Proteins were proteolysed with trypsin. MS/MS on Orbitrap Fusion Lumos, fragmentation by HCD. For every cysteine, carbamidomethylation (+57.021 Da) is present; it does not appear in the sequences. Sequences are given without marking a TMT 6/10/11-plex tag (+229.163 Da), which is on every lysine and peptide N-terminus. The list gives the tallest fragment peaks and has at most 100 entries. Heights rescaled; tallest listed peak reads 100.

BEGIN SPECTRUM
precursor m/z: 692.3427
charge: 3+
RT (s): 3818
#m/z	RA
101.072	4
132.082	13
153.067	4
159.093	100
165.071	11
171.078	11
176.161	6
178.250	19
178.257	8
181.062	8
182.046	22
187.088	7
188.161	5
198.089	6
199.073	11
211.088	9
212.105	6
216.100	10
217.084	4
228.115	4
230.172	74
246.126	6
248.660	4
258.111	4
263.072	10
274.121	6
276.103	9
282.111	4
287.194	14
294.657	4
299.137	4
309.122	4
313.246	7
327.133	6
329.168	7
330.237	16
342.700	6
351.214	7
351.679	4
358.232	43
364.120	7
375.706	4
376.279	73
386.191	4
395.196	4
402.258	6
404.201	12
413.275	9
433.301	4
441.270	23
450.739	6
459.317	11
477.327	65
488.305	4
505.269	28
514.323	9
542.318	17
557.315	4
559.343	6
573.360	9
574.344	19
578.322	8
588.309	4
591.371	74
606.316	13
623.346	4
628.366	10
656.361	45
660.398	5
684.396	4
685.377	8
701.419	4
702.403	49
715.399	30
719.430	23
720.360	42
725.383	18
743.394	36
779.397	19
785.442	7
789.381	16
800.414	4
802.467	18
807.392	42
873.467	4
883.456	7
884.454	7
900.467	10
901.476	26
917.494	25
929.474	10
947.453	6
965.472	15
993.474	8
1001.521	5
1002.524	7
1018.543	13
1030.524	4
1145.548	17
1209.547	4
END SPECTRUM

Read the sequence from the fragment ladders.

Precursor neutral mass is 2074.006 Da (m/z 692.3427, charge state 3+).

y series, C-terminal end first, starting from the mass of water plus a proton (19.018):
y1 376.279: +357.261 = K(+229.16)
y2 477.327: +101.048 = T
y3 591.371: +114.044 = N
y4 719.430: +128.059 = Q
Delta mass, final y ion to intact peptide (MH+): 1355.58 = an open gap

b ladder from the N-terminus, baseline proton = 1.007:
b1 287.194: +286.187 = G with the terminal +229.16
b2 358.232: +71.038 = A
b3 505.269: +147.037 = M(+15.99)
b4 606.316: +101.047 = T
b5 720.360: +114.044 = N
b6 807.392: +87.032 = S
b7 993.474: +186.082 = W
b9 1209.547: +216.073 = maybe D + T, or E + S; order not shown

Between the cleavages of b 1209.547 and y 719.430, by the precursor mass: 147.04 = M(+15.99)

From these steps alone: GAM(ox)TNSW[gap 216.073]M(ox)QNTK.

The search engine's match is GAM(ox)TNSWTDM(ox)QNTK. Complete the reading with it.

216.073 = TD (calculated 216.075)
The peptide's calculated mass is 2073.987 Da.

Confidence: confident, 99%
Interpreted peaks: {"y1": 376.279, "y2": 477.327, "y3": 591.371, "y4": 719.430, "b1": 287.194, "b2": 358.232, "b3": 505.269, "b4": 606.316, "b5": 720.360, "b6": 807.392, "b7": 993.474, "b9": 1209.547, "y2-H2O": 459.317, "y3-H2O": 573.360, "y3-NH3": 574.344, "y4-H2O": 701.419, "y4-NH3": 702.403, "y4-H2O 2+": 351.214, "y5-CH4SO": 802.467, "y6-CH4SO": 917.494, "y7-CH4SO": 1018.543, "b3-CH4SO": 441.270, "b4-CH4SO": 542.318, "b4-H2O": 588.309, "b5-CH4SO": 656.361, "b6-CH4SO": 743.394, "b6-H2O": 789.381, "b7-CH4SO": 929.474, "b8-CH4SO": 1030.524, "b9-CH4SO": 1145.548, "a2": 330.237, "a4": 578.322, "a6": 779.397, "a7": 965.472, "internal TN-H2O": 198.089, "internal TD-H2O": 199.073, "internal TN": 216.100, "internal TD": 217.084, "internal SW-CO": 246.126, "internal DM(ox)": 263.072, "internal SW": 274.121, "internal M(ox)Q": 276.103, "internal TDM(ox)": 364.120, "imm(Q)": 101.072, "imm(W)": 159.093, "tag ion": 230.172}